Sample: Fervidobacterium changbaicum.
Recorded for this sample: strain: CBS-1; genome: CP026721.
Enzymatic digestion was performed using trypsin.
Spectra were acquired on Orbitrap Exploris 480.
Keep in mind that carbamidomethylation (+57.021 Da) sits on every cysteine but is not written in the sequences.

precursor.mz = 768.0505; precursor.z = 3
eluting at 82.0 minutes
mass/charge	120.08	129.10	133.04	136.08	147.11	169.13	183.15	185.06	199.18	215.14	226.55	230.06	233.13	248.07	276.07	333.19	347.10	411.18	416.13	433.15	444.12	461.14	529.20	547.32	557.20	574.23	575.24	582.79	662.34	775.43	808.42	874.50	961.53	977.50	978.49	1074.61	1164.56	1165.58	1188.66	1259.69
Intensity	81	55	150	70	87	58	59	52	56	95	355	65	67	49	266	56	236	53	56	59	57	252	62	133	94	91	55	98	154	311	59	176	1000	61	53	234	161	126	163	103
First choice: EIDAVVNNSPVPCVLNEAYAK
Confidence: 60%
Assignments: 147.11 is y1; 808.42 is y7; 1164.56 is y10; 582.79 is y10++; 129.10 is y1-H2O; 411.18 is b4-H2O; 215.14 is a2; 133.04 is immonium C(cam); 136.08 is immonium Y
Probably mixed in: CDANISVLDTLTGR (2+, m/z 767.88): 276.07 is b2; 333.19 is y3; 347.10 is b3; 461.14 is b4; 547.32 is y5; 574.23 is b5; 662.34 is y6; 775.43 is y7; 874.50 is y8; 961.53 is y9; 1074.61 is y10; 1188.66 is y11; 1259.69 is y12